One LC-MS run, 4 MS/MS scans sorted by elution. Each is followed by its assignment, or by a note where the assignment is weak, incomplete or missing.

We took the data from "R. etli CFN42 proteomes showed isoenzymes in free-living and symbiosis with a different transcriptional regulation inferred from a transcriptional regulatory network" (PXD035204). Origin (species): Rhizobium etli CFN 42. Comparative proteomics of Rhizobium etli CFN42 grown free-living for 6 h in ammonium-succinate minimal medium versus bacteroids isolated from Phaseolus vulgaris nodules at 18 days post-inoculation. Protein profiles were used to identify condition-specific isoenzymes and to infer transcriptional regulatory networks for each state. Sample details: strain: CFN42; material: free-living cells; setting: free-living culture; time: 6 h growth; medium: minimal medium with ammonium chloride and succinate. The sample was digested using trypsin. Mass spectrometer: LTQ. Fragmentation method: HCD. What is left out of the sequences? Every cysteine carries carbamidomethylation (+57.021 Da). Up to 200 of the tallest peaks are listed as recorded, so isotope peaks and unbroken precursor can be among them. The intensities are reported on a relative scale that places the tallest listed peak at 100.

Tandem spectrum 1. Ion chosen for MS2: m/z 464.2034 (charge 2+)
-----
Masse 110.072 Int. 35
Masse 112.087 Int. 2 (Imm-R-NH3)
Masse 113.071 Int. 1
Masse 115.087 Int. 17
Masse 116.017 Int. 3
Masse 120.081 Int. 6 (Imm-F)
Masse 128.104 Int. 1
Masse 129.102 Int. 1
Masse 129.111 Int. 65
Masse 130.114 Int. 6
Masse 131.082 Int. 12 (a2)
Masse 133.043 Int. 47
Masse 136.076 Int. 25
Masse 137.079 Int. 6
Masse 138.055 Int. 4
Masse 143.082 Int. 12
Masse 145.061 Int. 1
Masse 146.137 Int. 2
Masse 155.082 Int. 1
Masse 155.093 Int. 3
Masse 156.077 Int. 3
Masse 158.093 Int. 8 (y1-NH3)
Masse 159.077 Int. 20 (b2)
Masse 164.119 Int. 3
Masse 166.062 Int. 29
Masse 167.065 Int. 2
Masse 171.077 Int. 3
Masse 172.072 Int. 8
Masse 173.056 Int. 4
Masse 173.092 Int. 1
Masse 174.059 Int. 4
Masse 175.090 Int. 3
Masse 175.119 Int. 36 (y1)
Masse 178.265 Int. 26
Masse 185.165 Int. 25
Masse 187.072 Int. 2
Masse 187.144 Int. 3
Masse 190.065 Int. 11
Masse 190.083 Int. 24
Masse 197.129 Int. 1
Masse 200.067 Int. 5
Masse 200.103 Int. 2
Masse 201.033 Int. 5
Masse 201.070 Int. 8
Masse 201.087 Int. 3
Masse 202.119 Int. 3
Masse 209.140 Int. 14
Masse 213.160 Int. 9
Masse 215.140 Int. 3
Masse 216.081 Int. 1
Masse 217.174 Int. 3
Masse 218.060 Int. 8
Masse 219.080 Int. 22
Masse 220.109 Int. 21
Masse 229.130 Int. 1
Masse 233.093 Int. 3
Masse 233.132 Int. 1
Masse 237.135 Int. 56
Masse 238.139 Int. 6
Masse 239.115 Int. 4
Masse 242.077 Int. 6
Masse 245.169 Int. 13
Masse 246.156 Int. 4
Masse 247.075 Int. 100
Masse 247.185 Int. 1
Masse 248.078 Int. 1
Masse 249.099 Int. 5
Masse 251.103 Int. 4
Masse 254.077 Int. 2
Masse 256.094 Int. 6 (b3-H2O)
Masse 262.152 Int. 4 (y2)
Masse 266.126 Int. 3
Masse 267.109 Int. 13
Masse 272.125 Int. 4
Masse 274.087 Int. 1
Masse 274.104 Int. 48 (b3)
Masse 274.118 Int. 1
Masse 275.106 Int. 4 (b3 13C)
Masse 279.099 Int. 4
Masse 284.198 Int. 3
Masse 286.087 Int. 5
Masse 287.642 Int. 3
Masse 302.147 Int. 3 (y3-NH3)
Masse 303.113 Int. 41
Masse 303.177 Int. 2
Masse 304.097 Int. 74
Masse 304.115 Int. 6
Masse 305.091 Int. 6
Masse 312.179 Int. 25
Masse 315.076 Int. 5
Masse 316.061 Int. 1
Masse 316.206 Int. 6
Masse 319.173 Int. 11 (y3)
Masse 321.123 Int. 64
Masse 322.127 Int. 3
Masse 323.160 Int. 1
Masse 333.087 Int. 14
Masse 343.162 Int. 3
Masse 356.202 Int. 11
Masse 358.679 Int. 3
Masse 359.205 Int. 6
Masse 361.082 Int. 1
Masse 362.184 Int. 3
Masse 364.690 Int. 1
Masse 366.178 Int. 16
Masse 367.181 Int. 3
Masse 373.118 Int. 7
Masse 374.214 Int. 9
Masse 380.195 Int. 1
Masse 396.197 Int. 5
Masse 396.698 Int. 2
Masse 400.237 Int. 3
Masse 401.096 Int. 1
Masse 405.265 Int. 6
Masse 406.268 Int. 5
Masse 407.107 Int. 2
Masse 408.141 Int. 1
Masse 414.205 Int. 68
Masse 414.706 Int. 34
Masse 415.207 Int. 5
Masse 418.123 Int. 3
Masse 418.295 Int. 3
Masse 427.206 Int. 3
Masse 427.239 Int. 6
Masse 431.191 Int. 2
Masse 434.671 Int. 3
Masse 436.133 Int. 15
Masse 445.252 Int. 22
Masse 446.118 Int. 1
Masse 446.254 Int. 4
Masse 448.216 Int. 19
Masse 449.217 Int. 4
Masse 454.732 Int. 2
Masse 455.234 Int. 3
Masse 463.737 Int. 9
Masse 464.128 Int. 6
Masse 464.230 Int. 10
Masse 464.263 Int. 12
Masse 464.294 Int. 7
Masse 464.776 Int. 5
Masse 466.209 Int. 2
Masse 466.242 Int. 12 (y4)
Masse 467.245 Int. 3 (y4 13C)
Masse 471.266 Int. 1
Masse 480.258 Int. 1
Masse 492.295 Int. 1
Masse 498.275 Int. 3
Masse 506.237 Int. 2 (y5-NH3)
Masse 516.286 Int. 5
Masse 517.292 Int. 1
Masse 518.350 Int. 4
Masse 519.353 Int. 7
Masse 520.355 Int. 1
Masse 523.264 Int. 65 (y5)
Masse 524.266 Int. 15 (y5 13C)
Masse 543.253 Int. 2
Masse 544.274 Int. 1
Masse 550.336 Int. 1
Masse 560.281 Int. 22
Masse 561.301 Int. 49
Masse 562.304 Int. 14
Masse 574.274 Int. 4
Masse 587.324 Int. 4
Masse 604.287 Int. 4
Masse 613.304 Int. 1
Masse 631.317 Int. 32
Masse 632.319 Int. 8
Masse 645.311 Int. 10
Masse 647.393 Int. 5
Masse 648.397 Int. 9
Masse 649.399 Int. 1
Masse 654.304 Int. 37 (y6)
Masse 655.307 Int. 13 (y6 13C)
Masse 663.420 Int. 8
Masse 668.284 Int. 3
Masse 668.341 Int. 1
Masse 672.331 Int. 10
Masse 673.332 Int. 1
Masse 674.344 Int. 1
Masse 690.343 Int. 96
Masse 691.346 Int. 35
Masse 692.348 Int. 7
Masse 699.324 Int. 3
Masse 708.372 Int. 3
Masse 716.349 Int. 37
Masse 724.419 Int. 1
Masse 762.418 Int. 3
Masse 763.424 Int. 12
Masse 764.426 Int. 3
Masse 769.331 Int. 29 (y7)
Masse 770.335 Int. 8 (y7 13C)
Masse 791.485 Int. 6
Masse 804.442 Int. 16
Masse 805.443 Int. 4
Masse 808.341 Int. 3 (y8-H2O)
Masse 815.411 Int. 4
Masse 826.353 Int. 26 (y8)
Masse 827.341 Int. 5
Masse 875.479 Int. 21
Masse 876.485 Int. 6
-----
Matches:
- TGDMGFGSR - 99%

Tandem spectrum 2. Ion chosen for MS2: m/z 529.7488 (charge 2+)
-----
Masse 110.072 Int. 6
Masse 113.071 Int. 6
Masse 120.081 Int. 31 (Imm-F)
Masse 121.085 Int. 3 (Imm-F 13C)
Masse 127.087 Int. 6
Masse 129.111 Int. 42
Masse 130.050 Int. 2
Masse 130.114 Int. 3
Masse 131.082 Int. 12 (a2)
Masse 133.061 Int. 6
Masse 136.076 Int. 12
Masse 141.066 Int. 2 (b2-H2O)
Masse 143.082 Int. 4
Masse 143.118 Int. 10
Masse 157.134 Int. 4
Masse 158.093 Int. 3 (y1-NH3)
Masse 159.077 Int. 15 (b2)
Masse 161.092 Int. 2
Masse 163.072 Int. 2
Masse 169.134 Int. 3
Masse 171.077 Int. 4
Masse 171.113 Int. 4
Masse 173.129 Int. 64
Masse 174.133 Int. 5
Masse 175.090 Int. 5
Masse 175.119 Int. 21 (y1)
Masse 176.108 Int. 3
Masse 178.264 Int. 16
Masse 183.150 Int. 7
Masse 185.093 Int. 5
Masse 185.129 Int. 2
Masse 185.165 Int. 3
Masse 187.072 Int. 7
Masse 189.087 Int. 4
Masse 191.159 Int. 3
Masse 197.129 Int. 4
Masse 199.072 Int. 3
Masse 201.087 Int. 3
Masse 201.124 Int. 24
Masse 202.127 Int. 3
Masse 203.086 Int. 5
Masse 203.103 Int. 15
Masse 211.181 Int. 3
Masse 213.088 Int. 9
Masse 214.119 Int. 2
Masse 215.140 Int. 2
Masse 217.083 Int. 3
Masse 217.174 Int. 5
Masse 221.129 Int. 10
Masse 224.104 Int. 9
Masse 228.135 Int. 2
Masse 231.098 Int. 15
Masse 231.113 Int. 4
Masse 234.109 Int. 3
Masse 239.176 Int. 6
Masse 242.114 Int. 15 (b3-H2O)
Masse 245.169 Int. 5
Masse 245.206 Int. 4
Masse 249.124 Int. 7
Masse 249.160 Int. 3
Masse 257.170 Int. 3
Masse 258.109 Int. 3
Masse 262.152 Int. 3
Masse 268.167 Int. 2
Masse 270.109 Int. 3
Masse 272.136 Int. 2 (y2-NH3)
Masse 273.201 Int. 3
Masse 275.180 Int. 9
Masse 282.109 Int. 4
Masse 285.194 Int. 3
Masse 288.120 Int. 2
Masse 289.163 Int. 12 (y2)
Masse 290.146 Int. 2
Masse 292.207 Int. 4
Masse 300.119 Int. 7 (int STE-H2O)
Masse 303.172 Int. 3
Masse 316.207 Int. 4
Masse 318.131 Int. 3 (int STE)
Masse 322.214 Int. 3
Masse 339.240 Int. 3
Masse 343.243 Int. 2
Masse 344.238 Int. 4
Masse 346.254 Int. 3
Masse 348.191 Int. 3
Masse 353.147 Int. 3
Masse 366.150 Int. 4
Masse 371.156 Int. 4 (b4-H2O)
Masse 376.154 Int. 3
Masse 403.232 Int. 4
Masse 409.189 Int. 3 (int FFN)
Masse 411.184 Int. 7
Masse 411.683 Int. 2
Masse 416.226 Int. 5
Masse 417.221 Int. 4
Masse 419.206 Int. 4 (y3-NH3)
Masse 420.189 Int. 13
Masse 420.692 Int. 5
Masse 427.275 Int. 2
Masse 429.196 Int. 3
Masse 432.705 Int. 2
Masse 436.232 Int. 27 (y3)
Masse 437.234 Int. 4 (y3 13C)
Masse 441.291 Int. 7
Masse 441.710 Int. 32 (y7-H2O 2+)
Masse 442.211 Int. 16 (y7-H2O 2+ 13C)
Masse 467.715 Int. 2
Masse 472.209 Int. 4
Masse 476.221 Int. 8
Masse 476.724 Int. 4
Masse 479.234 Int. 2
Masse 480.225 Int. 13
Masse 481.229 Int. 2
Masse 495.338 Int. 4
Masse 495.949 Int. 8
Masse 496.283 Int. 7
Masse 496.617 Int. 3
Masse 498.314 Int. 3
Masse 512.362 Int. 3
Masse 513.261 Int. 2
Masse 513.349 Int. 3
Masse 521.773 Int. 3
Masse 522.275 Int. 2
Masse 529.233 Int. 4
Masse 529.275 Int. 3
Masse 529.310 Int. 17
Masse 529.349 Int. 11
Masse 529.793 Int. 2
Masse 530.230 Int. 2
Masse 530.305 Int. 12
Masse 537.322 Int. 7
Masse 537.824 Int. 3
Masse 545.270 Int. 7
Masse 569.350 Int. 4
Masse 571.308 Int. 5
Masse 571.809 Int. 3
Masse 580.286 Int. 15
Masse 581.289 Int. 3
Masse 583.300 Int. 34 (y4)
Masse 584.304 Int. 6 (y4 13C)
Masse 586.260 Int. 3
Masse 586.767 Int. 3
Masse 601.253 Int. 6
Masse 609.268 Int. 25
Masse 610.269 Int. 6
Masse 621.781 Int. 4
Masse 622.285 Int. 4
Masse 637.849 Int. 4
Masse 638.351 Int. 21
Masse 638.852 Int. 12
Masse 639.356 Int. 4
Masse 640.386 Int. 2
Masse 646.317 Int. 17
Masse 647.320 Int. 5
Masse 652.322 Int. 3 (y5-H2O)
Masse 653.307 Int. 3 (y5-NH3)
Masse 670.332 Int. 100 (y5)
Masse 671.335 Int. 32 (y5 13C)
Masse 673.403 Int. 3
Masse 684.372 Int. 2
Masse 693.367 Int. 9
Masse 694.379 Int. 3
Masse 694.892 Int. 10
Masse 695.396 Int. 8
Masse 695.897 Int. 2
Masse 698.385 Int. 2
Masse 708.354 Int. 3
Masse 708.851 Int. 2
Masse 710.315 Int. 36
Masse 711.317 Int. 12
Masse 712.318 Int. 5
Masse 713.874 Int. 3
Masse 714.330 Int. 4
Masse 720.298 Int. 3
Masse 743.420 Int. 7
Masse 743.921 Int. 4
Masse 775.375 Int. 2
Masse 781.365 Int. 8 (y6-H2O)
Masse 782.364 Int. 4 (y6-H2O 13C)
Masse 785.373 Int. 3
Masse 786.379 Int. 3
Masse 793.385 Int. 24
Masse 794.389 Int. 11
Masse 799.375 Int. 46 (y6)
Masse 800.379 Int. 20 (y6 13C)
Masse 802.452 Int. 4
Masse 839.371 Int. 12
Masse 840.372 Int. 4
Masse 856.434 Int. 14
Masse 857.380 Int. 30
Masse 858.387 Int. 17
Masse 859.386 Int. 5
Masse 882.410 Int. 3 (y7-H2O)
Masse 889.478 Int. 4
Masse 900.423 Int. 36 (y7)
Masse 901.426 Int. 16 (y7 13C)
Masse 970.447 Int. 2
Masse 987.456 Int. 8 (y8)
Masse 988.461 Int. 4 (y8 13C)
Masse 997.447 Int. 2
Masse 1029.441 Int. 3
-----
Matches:
- ASTESFFNR - 99%

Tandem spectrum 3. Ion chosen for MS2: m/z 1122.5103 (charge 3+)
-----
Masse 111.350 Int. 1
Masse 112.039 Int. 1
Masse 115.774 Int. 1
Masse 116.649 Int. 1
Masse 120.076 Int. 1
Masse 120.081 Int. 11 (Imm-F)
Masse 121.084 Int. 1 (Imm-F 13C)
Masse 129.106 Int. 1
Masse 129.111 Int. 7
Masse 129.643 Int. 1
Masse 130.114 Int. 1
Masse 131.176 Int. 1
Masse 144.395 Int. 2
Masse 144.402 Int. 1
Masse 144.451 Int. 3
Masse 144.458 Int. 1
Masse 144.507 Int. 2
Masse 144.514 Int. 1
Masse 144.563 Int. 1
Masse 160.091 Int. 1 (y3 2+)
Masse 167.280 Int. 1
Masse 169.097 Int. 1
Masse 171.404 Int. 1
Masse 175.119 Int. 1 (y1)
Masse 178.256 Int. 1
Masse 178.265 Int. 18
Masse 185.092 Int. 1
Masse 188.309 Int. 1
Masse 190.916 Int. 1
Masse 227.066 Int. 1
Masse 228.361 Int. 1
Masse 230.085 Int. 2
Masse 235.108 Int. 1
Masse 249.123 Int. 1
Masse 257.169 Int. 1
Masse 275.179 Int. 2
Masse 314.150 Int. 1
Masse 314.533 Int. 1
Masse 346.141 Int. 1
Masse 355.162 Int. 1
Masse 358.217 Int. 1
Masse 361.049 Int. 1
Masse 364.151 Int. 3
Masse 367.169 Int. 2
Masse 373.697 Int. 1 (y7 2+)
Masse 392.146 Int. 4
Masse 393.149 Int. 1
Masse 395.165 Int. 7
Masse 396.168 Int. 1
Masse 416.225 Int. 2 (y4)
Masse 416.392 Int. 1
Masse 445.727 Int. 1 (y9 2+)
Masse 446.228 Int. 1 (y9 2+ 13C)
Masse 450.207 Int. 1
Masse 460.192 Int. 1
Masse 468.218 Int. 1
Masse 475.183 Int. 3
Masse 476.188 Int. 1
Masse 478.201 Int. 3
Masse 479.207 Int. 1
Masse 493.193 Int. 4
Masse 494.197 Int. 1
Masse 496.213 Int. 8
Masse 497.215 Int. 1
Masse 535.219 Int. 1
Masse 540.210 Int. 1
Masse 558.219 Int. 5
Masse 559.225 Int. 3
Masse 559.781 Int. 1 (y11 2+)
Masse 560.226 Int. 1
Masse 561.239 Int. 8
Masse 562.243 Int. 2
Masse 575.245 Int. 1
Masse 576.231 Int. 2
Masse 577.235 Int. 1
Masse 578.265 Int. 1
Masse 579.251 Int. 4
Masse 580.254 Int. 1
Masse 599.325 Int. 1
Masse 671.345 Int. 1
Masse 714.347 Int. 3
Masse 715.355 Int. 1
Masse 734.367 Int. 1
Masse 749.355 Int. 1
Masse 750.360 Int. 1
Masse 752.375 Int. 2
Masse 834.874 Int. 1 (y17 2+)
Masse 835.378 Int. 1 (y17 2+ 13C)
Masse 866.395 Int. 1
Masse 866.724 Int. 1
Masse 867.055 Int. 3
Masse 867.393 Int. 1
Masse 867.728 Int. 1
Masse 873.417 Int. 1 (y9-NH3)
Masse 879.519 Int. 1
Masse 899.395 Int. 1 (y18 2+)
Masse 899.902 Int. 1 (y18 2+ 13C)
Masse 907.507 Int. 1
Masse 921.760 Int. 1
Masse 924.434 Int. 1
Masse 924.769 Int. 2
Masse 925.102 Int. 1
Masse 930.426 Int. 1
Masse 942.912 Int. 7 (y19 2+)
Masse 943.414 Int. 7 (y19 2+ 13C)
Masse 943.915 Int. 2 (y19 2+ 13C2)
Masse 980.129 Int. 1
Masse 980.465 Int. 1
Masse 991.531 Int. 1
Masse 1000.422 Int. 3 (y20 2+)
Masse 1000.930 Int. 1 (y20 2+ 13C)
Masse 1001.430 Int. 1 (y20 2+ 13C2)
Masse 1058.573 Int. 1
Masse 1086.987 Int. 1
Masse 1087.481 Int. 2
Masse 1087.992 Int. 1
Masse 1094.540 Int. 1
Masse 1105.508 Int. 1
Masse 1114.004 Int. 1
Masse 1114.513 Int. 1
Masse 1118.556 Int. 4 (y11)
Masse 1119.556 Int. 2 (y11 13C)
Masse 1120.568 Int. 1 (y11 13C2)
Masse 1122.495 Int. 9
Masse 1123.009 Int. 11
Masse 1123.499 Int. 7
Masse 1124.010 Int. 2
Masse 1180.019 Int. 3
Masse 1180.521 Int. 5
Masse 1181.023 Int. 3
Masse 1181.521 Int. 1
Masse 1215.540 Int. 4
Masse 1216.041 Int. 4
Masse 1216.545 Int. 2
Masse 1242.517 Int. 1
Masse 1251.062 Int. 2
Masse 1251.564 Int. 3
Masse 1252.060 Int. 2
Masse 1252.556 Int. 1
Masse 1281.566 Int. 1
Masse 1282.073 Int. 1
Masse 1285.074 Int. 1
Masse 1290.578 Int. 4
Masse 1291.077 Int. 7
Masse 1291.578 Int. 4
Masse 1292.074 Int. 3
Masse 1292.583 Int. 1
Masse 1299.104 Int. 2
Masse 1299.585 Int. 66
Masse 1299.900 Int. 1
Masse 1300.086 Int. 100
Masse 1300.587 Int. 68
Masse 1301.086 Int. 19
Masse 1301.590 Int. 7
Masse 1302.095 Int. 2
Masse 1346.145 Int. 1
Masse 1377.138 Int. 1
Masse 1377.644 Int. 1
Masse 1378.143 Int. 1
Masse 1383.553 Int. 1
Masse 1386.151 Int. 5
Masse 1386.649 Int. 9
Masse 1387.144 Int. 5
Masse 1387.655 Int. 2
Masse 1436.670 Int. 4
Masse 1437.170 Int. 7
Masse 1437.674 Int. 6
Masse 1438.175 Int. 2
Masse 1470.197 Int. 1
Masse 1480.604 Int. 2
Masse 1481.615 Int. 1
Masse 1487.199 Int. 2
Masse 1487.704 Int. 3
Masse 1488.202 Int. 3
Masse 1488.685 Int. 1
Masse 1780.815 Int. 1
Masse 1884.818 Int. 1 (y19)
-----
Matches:
- MSDFTTKPAADAKDSESSSSSDEVGSSSRPSGR selected as M+2 - 60%

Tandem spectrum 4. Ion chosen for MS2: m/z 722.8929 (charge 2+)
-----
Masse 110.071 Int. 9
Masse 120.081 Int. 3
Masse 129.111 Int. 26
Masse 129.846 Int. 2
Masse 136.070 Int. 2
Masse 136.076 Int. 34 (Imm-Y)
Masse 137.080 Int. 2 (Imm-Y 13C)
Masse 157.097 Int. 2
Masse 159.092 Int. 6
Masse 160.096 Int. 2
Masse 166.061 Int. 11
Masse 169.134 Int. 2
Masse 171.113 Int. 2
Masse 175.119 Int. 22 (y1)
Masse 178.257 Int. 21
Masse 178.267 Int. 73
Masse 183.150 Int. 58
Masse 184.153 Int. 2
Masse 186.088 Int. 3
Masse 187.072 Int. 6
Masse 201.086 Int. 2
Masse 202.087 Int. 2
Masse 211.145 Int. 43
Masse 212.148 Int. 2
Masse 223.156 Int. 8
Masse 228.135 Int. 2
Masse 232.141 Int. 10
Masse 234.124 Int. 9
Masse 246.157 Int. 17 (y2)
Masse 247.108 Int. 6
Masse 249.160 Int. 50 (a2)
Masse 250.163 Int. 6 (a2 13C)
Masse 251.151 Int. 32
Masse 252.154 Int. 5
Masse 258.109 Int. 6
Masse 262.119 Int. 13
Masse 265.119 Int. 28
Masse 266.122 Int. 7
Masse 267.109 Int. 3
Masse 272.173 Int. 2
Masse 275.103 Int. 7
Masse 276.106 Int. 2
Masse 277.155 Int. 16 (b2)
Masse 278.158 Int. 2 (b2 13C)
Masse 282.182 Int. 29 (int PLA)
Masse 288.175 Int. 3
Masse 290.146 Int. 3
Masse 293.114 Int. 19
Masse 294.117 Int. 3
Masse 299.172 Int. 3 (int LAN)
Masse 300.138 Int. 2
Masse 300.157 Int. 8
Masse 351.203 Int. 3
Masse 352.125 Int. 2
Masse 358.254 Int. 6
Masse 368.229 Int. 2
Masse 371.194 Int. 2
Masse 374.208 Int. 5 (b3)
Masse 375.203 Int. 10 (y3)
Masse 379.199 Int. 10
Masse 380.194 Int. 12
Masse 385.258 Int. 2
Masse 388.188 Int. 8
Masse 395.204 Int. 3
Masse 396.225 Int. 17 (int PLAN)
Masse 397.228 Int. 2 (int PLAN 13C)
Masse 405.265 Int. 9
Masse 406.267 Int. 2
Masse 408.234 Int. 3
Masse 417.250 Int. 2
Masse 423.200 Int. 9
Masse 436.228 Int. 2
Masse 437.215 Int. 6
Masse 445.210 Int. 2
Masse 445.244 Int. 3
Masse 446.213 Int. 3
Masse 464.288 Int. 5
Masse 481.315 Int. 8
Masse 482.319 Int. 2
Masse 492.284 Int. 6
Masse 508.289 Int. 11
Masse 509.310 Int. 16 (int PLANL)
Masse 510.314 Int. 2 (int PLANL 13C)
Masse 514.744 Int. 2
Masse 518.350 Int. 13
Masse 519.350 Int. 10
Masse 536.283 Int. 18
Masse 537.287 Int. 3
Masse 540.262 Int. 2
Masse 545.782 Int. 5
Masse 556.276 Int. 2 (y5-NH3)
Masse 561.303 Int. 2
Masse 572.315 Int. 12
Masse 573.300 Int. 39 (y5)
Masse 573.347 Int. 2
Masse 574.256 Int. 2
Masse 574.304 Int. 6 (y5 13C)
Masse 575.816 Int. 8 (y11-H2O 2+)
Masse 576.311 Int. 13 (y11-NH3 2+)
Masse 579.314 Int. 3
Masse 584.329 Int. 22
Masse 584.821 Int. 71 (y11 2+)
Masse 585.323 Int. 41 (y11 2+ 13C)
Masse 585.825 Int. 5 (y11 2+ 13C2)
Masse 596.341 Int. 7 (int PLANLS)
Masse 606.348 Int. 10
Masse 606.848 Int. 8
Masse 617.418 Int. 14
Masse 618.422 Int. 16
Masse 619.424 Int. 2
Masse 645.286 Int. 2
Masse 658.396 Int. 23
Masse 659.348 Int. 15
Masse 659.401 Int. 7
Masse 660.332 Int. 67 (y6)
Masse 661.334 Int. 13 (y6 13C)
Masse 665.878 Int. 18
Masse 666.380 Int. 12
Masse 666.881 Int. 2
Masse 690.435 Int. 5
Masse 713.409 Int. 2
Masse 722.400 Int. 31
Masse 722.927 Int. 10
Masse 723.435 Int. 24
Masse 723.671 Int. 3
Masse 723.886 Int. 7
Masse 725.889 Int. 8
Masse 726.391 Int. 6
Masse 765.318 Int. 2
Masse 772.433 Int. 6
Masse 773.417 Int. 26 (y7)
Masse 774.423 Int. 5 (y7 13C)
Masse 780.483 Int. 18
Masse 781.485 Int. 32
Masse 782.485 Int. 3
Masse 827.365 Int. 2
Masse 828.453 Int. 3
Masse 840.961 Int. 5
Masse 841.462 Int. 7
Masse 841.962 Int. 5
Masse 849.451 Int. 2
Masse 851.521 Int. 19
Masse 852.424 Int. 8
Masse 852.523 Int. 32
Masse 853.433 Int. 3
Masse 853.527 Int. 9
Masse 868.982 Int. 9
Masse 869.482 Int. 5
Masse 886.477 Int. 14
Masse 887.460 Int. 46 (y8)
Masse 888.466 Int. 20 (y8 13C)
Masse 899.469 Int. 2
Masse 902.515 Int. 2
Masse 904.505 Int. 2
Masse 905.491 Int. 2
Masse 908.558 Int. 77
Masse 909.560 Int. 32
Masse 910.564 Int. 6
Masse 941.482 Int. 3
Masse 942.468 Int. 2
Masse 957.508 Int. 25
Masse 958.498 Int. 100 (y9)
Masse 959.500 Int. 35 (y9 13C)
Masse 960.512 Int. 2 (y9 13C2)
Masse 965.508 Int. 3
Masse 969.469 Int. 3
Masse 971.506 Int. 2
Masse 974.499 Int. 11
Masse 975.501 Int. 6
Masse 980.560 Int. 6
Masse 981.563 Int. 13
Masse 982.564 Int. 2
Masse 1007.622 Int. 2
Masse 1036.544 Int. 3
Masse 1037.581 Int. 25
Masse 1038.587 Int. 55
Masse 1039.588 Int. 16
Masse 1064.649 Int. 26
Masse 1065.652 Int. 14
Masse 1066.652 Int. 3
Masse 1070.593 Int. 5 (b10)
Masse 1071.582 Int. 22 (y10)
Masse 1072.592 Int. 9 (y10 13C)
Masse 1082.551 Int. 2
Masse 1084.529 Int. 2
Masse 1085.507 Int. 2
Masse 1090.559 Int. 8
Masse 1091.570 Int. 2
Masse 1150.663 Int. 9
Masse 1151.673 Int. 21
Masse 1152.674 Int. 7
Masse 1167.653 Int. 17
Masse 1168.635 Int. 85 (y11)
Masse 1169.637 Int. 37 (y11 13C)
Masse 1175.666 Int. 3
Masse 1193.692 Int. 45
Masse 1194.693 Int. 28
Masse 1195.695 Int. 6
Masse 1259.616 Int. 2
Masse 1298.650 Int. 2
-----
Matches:
- YIPLANLSPTQ[Deamidated]AR - 99%